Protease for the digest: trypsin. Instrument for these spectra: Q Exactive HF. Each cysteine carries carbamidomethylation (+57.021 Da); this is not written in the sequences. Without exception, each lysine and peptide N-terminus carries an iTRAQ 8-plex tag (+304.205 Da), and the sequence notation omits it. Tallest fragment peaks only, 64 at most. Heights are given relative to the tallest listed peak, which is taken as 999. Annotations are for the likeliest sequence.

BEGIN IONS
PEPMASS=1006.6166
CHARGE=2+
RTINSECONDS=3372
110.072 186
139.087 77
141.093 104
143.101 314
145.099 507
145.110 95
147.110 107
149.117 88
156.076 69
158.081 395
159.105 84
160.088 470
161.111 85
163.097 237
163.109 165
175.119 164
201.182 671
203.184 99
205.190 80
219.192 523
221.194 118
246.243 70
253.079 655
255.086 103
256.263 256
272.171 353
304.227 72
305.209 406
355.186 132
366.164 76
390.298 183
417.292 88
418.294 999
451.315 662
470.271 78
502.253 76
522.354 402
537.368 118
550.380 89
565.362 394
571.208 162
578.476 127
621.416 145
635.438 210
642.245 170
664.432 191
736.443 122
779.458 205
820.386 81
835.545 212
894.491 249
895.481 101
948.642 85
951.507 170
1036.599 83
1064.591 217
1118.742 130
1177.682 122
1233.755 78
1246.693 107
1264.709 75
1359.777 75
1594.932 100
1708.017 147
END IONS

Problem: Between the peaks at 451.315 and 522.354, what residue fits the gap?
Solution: Here the gap is 71.039, a match for alanine (A) with its residue mass of 71.037.

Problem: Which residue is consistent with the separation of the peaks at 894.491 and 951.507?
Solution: gap=57.016; residue=glycine (G); residue mass=57.021

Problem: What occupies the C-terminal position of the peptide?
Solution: K = lysine.

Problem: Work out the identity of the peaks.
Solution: {"y1": 451.315, "y2": 522.354, "y3": 635.438, "y5": 835.545, "y6": 948.642, "y8": 1118.742, "y9": 1233.755, "y12": 1594.932, "b1": 418.294, "b2": 565.362, "b3": 664.432, "b4": 779.458, "b5": 894.491, "b6": 951.507, "b7": 1064.591, "b8": 1177.682, "b9": 1264.709, "b9-H2O": 1246.693, "b10-H2O": 1359.777, "a1": 390.298, "a2": 537.368, "a7": 1036.599, "cleaved tag": 305.209}

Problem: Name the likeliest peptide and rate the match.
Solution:
  IFVDDGLISLIAK (99%)